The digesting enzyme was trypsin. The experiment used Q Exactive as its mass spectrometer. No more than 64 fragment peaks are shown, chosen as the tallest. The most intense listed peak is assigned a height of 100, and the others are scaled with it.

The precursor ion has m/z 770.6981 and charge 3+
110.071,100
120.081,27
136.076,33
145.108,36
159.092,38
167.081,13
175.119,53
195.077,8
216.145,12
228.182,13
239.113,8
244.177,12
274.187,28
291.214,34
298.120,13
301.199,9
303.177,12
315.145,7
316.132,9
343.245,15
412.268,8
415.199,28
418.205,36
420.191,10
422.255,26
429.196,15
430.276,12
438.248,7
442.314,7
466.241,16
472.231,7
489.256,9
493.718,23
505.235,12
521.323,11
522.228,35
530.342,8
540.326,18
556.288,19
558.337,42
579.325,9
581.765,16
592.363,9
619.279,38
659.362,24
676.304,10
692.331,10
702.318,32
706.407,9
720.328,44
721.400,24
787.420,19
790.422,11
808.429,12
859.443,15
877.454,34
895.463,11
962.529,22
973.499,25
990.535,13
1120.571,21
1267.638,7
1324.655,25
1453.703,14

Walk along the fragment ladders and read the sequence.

Charge 3+ and m/z 770.6981 put the neutral mass of the precursor at 2309.072 Da.

The y series goes from the C-terminus, and its starting value is water plus a proton (19.018):
y1 175.119: +156.101 = R
y3 489.256: +314.137 = perhaps Q + W (order unknown)
y5 659.362: +170.106 = perhaps A + V, or G + L/I (order unknown)
y6 787.420: +128.058 = Q
y7 973.499: +186.079 = W
y8 1120.571: +147.072 = F
y9 1267.638: +147.067 = F
y10 1324.655: +57.017 = G
y11 1453.703: +129.048 = E
Delta mass, final y ion to intact peptide (MH+): 856.38 = residues not identified by this step

The b series goes from the N-terminus, and its starting value is a proton (1.007):
b1 216.145: +215.138 = A with the terminal +144.10
b2 303.177: +87.032 = S
b3 418.205: +115.028 = D
b4 505.235: +87.030 = S
b5 619.279: +114.044 = N
b6 720.328: +101.049 = T

Across the two ladders, b 720.328 to the complement of y 1453.703: 137.06 = H

Sequence with mass gaps: (itraq4)-ASDSNTHEGFFWQ[170.106][314.137]R.

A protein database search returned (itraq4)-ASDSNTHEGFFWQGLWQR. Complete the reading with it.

170.106 = GL (calculated 170.106)
314.137 = WQ (calculated 314.138)
The whole peptide comes to 2309.074 Da, against 2309.072 measured.

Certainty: 99%
Identified fragments:
ion	m/z
imm H	110.071
imm F	120.081
cleaved tag	145.108
imm W	159.092
y1+	175.119
b1+	216.145
TH internal	239.113
b2+	303.177
WQ internal	315.145
b3+	418.205
b7-H2O++	420.191
b7++	429.196
y3-NH3+	472.231
y3+	489.256
b8++	493.718
b4+	505.235
b9++	522.228
b5+	619.279
y5+	659.362
a6+	692.331
b6-H2O+	702.318
b6+	720.328
y6+	787.420
y7+	973.499
y8+	1120.571
y9+	1267.638
y10+	1324.655
y11+	1453.703